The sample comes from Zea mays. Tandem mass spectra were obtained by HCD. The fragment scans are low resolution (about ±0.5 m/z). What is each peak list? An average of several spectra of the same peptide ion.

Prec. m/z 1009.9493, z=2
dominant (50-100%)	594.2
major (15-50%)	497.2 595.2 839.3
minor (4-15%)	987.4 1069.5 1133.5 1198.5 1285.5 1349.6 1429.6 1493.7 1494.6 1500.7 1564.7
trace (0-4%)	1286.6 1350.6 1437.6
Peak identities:
497.2,y(4)
594.2,y(5)
839.3,y(8)
1133.5,y(10)
1349.6,y(12)
1493.7,y(14)
1564.7,y(15)
595.2,y(5) M+1
1350.6,y(12) M+1
Suggested sequence: YYQAGSSEM[+15.9949]FGSTPPPQR, probability 0.90
Mods: oxidation on M9 | Chemical formula: C88H127N23O30S | Calculated monoisotopic mass: 2017.8840 Da